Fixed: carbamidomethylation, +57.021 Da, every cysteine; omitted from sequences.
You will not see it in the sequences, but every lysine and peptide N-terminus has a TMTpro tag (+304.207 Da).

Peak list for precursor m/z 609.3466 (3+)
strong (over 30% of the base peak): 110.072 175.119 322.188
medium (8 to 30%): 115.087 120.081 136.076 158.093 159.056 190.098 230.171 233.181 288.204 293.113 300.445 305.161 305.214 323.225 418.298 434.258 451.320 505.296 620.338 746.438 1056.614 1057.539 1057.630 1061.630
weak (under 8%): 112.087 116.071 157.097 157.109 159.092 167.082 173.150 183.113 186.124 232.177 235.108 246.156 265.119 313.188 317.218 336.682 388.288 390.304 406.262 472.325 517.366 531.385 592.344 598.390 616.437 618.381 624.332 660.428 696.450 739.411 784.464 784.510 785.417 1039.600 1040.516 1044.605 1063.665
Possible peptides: unassigned
Observed mass: 1825.018 Da

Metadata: organism=Homo sapiens. The sample was digested using trypsin. The instrument was Q Exactive HF-X. The peak lists were processed by MaxQuant, which moves fragments of known charge to their 1+ m/z.